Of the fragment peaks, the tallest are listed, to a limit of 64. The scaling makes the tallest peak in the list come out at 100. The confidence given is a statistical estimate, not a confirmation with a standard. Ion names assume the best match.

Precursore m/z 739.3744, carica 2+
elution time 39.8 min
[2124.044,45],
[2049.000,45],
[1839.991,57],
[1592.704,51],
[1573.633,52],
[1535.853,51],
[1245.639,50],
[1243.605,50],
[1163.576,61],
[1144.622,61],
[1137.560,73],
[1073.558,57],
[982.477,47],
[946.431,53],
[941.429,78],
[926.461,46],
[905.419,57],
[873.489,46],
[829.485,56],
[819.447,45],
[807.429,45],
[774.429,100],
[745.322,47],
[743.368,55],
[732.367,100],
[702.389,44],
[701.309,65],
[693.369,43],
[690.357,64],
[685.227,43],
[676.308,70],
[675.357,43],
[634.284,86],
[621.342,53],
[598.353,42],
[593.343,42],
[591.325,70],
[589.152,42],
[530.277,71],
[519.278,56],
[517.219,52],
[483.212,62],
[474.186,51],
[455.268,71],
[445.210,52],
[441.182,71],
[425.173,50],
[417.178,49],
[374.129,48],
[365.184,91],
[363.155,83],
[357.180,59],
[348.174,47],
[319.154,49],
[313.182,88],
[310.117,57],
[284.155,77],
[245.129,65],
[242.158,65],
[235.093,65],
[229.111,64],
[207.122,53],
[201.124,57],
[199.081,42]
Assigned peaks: [(235.093, "y2"), (313.182, "b3"), (675.357, "b7"), (774.429, "b8"), (873.489, "b9"), (1073.558, "b11"), (1144.622, "b12")]
Interpretation: LQAYAAGVVEAAVSE 90%
Modifications: none
Formula: C65H104N16O23
Calculated mass: 1476.7460 Da
Bond coverage: 7 of 14
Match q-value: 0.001
Observed mass: 1476.734 Da

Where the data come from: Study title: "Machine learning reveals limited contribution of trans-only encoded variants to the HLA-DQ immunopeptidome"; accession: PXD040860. The sample was sourced from Homo sapiens. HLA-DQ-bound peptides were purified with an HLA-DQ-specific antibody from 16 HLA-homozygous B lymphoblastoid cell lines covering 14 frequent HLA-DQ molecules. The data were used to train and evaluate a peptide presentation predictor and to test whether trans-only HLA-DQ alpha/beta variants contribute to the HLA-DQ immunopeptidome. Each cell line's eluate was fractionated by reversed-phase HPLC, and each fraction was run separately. Protease: none. Analysis was carried out on TripleTOF 5600.